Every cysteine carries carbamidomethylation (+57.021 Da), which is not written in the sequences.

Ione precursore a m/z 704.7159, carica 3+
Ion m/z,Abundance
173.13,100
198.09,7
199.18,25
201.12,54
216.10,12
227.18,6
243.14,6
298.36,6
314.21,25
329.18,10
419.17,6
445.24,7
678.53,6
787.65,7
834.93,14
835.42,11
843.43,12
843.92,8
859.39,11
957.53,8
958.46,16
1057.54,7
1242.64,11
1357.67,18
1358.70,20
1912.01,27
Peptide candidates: {"TVLINTIDGKVVYNSANYK": "toss-up, 45%", "TVLINTLDGKVVYNSANYK": "toss-up, 45%"}
Marked peaks (first sequence): a2 = 173.13, int(NT-H2O) = 198.09, int(LI-CO) = 199.18, b2 = 201.12, int(NT) = 216.10, int(LI) = 227.18, b3 = 314.21, int(INT) = 329.18, y15++ = 843.43, y7 = 859.39, y8 = 958.46, y9 = 1057.54, y11 = 1242.64, y12 = 1357.67, y17 = 1912.01

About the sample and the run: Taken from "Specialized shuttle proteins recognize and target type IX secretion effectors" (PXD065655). Sample source (organism): Flavobacterium johnsoniae. Experimental condition: strain: CJ1827 (streptomycin-resistant derivative of ATCC 17061); material: cell lysate; medium: Casitone Yeast Extract (CYE); extract: anti-GFP co-immunoprecipitation after DSSO cross-linking. Peptides were generated by digestion with trypsin. The data come from Q Exactive Plus. The peak lists were processed by MaxQuant, which moves fragments of known charge to their 1+ m/z.